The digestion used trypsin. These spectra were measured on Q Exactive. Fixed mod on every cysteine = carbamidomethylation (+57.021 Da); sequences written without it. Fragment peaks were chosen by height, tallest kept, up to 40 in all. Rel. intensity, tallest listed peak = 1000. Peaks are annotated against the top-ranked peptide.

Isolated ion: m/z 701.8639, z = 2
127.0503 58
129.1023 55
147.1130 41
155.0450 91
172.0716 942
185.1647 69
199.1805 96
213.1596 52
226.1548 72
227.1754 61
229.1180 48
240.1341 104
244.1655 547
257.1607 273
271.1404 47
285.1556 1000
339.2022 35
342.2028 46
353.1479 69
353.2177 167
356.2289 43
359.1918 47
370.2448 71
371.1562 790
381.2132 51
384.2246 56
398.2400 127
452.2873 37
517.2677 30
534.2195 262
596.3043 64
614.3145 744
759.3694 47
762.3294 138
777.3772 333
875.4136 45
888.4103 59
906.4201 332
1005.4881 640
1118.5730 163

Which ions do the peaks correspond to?
147.11 y1, 244.17 y2, 359.19 y3, 614.31 y6, 777.38 y7, 906.42 y8, 1005.49 y9, 1118.57 y10, 172.07 b2, 285.16 b3, 398.24 b4, 129.10 y1-H2O, 226.15 y2-H2O, 596.30 y6-H2O, 759.37 y7-H2O, 888.41 y8-H2O, 155.05 b2-NH3, 381.21 b4-NH3, 257.16 a3, 370.24 a4, 185.16 int IV-CO, 199.18 int LI-CO, 213.16 int IV, 227.18 int LI, 229.12 int VE, 342.20 int IVE, 371.16 int PGTD

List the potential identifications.
1. GNLIVEYPGTDPK (prob. 0.99)